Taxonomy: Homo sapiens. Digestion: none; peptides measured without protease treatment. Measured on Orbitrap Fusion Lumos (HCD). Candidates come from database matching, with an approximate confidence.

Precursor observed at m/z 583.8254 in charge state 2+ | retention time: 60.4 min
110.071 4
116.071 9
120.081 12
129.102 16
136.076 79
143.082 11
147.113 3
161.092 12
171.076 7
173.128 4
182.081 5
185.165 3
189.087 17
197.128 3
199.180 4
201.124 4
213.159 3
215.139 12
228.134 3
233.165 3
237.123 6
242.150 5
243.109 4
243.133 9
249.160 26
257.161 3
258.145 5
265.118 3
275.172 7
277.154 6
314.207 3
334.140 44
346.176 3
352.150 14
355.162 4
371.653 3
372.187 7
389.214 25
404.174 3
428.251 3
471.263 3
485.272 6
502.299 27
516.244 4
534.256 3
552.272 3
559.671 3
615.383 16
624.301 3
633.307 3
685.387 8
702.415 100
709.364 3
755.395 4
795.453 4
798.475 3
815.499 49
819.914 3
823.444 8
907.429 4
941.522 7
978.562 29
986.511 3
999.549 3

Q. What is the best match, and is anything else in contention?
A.
  STYISILNQK: 99%

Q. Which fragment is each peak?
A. 129.102: y1-H2O; 136.076: imm Y; 147.113: y1; 161.092: a2; 171.076: b2-H2O; 173.128: IS-CO internal; 189.087: b2; 201.124: IS internal; 228.134: LN internal; 237.123: TY-CO internal; 243.109: NQ internal; 249.160: YI-CO internal; 257.161: y2-H2O; 258.145: y2-NH3; 265.118: TY internal; 275.172: y2; 277.154: YI internal; 314.207: ISI internal; 334.140: b3-H2O; 352.150: b3; 372.187: y3-NH3; 389.214: y3; 428.251: SILN internal; 485.272: y4-NH3; 502.299: y4; 534.256: b5-H2O; 552.272: b5; 615.383: y5; 685.387: y6-NH3; 702.415: y6; 798.475: y7-NH3; 815.499: y7; 978.562: y8

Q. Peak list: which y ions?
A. y1, y2, y3, y4, y5, y6, y7 and y8.

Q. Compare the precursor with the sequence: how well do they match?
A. The computed m/z is 583.8244; the error is therefore +1.7 ppm.